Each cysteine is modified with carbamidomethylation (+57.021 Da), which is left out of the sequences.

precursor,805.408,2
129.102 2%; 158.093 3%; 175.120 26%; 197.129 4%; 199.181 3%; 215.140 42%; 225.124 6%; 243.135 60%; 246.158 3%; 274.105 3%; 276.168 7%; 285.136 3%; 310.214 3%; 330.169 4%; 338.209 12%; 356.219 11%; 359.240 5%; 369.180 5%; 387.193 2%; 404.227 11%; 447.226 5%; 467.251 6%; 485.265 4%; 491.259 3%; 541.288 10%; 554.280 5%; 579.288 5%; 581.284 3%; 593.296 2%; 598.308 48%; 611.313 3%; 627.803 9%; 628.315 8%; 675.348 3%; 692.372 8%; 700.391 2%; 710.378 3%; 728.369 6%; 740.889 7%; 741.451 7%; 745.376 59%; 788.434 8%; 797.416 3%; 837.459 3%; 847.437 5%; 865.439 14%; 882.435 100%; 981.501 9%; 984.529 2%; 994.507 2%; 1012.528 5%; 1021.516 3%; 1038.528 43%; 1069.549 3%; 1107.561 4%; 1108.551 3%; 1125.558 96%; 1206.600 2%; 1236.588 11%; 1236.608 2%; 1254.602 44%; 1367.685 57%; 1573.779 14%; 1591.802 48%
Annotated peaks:
y_1 +R	175.120
y_2 +T	276.168
y_3 +Q	404.227
y_4 +H	541.288
y_5 +G	598.308
y_6 +F	745.376
y_7 +H	882.435
y_8 +V	981.501
y_8++	491.259
y_9 +G	1038.528
y_10 +S	1125.558
y_11 +E	1254.602
y_11++	627.803
y_12 +L	1367.685
y_13++ +L	740.889
b_2 +EL	243.135
b_3 +L	356.219
b_4 +E	485.265
b_8	865.439
b_11 +FGH	1206.600
y_1-NH3	158.093
y_5-NH3	581.284
y_11-H2O	1236.588
y_12-H2O++	675.348
b_2-H2O	225.124
b_3-H2O	338.209
b_4-H2O	467.251
b_5-H2O	554.280
b_7-H2O	710.378
b_8-H2O	847.437
b_9-H2O	994.507
a_2	215.140
int ESG	274.105
int HF	285.136
int LES	330.169
Match: ELLESGVHFGHQTR
Assignment confidence: 0.99
Mods: none
Calculated mass: 1608.8009 Da
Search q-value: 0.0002
Organism: Streptomyces rimosus
Observed mass: 1608.801 Da
Stretches of unproven order: none

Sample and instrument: The sample was obtained from Streptomyces rimosus subsp. rimosus. Recorded for this sample: material: cells. Proteins were subjected to digestion with trypsin. Instrument for these spectra: Q Exactive HF. Fragment peaks have been charge-reduced to 1+ wherever their charge could be determined.